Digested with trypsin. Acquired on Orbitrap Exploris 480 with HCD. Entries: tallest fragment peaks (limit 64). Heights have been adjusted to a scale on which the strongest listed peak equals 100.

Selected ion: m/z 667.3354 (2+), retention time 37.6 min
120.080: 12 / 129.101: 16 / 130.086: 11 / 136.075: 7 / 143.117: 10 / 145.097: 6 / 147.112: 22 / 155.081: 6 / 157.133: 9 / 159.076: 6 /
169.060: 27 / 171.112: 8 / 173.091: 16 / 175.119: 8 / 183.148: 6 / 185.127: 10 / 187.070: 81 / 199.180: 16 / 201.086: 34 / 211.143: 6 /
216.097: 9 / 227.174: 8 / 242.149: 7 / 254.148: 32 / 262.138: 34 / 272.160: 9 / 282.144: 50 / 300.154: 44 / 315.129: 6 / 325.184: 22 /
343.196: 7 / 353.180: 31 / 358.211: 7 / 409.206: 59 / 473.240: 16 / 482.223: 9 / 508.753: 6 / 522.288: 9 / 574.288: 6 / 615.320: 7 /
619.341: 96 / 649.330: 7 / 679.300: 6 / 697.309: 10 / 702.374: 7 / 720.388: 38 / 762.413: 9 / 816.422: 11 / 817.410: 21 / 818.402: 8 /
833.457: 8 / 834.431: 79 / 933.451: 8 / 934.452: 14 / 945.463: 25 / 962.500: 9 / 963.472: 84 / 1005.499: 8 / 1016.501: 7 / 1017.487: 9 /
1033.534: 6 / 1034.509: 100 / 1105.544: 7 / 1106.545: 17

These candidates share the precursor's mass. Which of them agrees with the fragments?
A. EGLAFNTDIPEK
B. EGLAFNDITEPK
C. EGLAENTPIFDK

The answer is EGLAENTPIFDK, option C.

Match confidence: 99%
Interpreted peaks: y1 +K at 147.112 | y2 +D at 262.138 | y3 +F at 409.206 | y4 +I at 522.288 | y5 +P at 619.341 | y6 +T at 720.388 | y7 +N at 834.431 | y8 +E at 963.472 | y9 +A at 1034.509 | b2 +EG at 187.070 | b3 +L at 300.154 | y1-H2O at 129.101 | y1-NH3 at 130.086 | y6-H2O at 702.374 | y7-H2O at 816.422 | y7-NH3 at 817.410 | y8-H2O at 945.463 | y8-H2O^2 at 473.240 | y9-H2O at 1016.501 | y9-NH3 at 1017.487 | y9-H2O^2 at 508.753 | b2-H2O at 169.060 | b3-H2O at 282.144 | b4-H2O at 353.180 | b5-H2O at 482.223 | b7-H2O at 697.309 | a2 at 159.076 | a3 at 272.160 | GL-CO internal at 143.117 | LA-CO internal at 157.133 | GL internal at 171.112 | AE-CO internal at 173.091 | PI-CO internal at 183.148 | LA internal at 185.127 | AE internal at 201.086 | PI internal at 211.143 | NT internal at 216.097 | GLA internal at 242.149 | AEN internal at 315.129 | PIF internal at 358.211 | immonium F at 120.080